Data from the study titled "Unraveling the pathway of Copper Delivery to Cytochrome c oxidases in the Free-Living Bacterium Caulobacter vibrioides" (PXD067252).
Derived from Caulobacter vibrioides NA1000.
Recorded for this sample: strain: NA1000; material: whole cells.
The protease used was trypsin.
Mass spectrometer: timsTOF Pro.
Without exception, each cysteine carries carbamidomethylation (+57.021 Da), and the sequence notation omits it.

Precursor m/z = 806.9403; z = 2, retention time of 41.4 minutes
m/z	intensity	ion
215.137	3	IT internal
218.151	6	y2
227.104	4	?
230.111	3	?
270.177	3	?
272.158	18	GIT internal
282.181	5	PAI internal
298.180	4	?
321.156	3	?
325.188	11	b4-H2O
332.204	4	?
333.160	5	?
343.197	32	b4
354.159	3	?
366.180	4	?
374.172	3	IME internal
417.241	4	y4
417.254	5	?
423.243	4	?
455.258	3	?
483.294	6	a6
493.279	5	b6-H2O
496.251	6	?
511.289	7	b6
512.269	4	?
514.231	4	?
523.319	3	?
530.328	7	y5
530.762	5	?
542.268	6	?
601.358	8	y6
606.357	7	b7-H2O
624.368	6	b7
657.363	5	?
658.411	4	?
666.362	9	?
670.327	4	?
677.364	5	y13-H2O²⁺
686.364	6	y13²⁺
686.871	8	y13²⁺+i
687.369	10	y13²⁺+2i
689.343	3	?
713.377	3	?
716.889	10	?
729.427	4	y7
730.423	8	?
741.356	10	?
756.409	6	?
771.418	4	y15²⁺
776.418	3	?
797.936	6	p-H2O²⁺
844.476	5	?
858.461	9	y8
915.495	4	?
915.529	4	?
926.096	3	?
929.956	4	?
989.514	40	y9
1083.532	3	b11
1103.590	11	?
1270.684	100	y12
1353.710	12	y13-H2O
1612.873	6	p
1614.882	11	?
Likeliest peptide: AGITPAIMEQALAQAK, probability 0.99
Modified residues: none | Precursor error: +0.4 ppm | Protein match: Polyribonucleotide nucleotidyltransferase (pnp, B8GWZ0) | Position in protein: 514-529 | Species: Caulobacter vibrioides | Observed mass: 1611.866 Da | Termini: one end was not made by the enzyme